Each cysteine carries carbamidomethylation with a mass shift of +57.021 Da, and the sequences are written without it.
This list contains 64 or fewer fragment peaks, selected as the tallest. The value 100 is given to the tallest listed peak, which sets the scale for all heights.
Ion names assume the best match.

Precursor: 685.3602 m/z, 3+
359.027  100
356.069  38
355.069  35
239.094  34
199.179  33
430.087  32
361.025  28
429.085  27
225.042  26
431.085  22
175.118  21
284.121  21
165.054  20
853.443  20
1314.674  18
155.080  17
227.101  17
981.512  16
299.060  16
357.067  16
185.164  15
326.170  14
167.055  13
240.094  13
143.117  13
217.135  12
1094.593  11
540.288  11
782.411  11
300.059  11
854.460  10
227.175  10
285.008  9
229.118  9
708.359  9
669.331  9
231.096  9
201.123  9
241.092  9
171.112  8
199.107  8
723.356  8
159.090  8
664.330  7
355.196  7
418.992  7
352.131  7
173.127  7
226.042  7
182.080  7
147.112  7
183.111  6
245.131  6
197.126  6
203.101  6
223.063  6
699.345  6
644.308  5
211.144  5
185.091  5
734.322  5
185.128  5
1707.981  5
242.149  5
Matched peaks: 175.118 [y1], 199.179 [a2], 227.175 [b2], 540.288 [y4], 669.331 [y5], 723.356 [y12²⁺], 782.411 [y6], 853.443 [y7], 981.512 [y8], 1094.593 [y9], 1314.674 [y11]
Candidate peptides:
  LLGPEVMGYLQALEHLDR: 0.99
Molecular formula: C92H148N24O27S
Explained intensity: 18%
From protein: Uncharacterized protein (NITMOv2_3243, A0A0K2GFA2)
Position in protein: 291-308
Order not fixed by the main ion series: G3-V6, G8-Y9, H15-D17

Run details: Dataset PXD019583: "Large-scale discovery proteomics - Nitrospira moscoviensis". Sample source (organism): Nitrospira moscoviensis. The peptides come from proteins digested with trypsin. The measurements were made on Q Exactive.